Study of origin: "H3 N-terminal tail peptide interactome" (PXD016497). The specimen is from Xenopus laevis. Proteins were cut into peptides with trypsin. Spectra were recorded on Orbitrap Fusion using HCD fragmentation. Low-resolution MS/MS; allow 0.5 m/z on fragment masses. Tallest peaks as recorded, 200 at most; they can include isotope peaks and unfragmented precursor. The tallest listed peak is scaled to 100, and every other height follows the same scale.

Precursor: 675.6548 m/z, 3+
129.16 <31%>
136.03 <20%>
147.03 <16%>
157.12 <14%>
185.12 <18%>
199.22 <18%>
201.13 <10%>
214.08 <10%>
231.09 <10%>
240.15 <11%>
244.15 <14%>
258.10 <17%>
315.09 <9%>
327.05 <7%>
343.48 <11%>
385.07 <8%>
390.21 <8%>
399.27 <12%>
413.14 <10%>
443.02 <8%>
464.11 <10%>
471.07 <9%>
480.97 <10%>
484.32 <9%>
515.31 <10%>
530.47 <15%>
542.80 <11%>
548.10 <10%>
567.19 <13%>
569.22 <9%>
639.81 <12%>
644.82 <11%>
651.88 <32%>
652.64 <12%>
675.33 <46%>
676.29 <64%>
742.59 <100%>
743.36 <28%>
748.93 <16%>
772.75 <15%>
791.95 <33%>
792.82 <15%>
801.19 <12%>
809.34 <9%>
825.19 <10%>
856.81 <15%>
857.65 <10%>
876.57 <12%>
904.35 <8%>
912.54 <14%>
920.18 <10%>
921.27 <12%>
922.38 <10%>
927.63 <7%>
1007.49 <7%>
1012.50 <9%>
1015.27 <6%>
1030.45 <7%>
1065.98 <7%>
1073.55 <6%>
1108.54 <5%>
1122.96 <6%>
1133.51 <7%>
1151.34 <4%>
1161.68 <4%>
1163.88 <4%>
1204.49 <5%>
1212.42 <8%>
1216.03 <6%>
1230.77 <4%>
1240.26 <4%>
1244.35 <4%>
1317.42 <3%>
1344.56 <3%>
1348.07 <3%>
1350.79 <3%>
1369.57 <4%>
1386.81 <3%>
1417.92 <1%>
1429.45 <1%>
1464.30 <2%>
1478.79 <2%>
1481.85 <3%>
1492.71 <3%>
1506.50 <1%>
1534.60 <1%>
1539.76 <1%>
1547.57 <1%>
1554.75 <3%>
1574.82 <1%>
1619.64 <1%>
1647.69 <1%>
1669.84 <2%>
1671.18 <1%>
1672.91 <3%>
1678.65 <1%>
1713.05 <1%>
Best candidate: ANQEVPGELFDMAERYR [99%]
Mass error: +0.2 ppm | Measured neutral mass: 2023.943 Da
Peak annotations: 136.03: imm. Y; 157.12: y1-H2O; 413.14: b8++ or y6++; 443.02: b4; 471.07: y7++; 651.88: y16+++; 742.59: y12++; 791.95: y13++; 825.19: b8 or y6; 856.81: y14++; 1369.57: y11-NH3; 1386.81: y11